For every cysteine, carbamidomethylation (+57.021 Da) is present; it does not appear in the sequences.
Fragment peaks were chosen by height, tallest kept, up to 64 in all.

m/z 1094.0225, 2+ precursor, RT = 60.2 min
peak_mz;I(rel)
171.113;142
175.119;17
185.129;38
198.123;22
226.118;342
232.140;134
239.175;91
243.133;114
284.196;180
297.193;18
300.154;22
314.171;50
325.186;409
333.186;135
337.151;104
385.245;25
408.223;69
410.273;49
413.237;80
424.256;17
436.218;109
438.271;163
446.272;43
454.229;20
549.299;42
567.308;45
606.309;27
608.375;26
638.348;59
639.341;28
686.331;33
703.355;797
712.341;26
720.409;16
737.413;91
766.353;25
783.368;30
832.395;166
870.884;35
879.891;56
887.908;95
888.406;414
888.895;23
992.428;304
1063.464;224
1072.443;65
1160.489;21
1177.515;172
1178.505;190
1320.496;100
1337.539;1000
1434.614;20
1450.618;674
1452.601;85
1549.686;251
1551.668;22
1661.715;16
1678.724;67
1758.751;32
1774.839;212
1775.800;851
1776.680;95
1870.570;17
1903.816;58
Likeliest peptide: VAIEPQVICNACEPCLTGR - confident
Formula: C90H151N27O30S3; Theoretical neutral mass: 2186.0282 Da; Precursor error: +1.0 ppm; Bond coverage: 16 of 18; Source protein: L-arabinitol 4-dehydrogenase (SMACR_01326, A0A8S8ZWD2); Position in protein: 100-118; Neutral mass: 2186.030 Da; Residues whose order the peaks leave open: V1-A2, P5-Q6
Fragment assignments: b_2 171.11; y_1 175.12; AI internal 185.13; PQ-CO internal 198.12; PQ internal 226.12; y_2 232.14; IE internal 243.13; b_3 284.20; AIE internal 314.17; PQV internal 325.19; y_3 333.19; a_4 385.25; b_4 413.24; PQVI internal 438.27; y_4 446.27; EPQV internal 454.23; y_5 606.31; b_6 638.35; y_6-NH3 686.33; y_6 703.36; PQVICN internal 712.34; b_7 737.41; y_13-H2O++ 766.35; y_7 832.40; y_15++ 887.91; y_8 992.43; y_9 1063.46; y_10-NH3 1160.49; y_10 1177.52; y_11-NH3 1320.50; y_11 1337.54; y_12 1450.62; y_13 1549.69; y_16 1903.82

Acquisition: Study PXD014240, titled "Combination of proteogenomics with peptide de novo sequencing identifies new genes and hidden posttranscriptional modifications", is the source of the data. The sample derives from Sordaria macrospora. Sample details: strain: R19027 (wild type); genotype: wild type; genome: PRJNA391581; material: mycelium; time: 7 days; medium: BMM liquid medium; method: trypsin digestion, pH 8. Digestion was done with trypsin.